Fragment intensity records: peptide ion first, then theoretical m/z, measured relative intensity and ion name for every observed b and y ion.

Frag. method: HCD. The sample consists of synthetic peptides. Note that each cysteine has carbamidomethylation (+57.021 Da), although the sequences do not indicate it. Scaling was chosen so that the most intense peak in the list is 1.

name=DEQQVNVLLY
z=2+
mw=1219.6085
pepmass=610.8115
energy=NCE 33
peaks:
182.08, 1.00 = y1
245.08, 0.27 = b2
295.17, 0.70 = y2
373.14, 0.18 = b3
408.25, 0.04 = y3
501.19, 0.32 = b4
600.26, 0.33 = b5
714.31, 0.35 = b6
813.37, 0.80 = b7
926.46, 0.18 = b8
1039.54, 0.03 = b9
END

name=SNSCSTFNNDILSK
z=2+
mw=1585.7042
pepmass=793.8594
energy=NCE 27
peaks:
147.11, 0.20 = y1
202.08, 0.62 = b2
234.14, 0.75 = y2
289.11, 0.46 = b3
347.23, 0.74 = y3
449.14, 0.13 = b4
460.31, 0.20 = y4
475.75, 0.01 = y8++
536.18, 0.06 = b5
569.79, 0.01 = y10++
575.34, 0.14 = y5
637.22, 0.04 = b6
649.81, 0.18 = y11++
689.38, 0.25 = y6
693.32, 0.27 = y12++
784.29, 0.03 = b7
803.43, 0.69 = y7
898.34, 0.01 = b8
950.49, 0.70 = y8
1012.38, 0.02 = b9
1051.54, 0.62 = y9
1127.41, 0.05 = b10
1138.57, 1.00 = y10
1240.49, 0.18 = b11
1298.60, 0.33 = y11
1353.57, 0.03 = b12
1385.64, 0.28 = y12
1440.61, 0.03 = b13
END

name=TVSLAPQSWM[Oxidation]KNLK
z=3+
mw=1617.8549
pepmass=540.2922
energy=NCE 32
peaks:
147.11, 0.07 = y1
201.12, 0.57 = b2
260.20, 0.04 = y2
288.16, 0.03 = b3
374.24, 0.03 = y3
472.28, 0.01 = b5
502.33, 0.02 = y4
525.77, 0.04 = y8++
569.33, 0.01 = b6
574.30, 1.00 = y9++
609.82, 0.36 = y10++
649.37, 0.04 = y5
666.36, 0.04 = y11++
709.88, 0.49 = y12++
759.41, 0.02 = y13++
835.45, 0.04 = y6
922.48, 0.14 = y7
1050.54, 0.04 = y8
1147.59, 0.19 = y9
1218.63, 0.02 = y10
END

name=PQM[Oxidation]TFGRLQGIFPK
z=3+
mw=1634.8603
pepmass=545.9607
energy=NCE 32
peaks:
147.11, 0.41 = y1
226.12, 0.38 = b2
244.17, 1.00 = y2
373.15, 0.07 = b3
391.23, 0.20 = y3
561.34, 0.08 = y5
566.78, 0.46 = b10++
581.84, 0.16 = y10++
623.32, 0.39 = b11++
632.36, 0.27 = y11++
696.86, 0.09 = b12++
705.88, 0.34 = y12++
769.91, 0.36 = y13++
END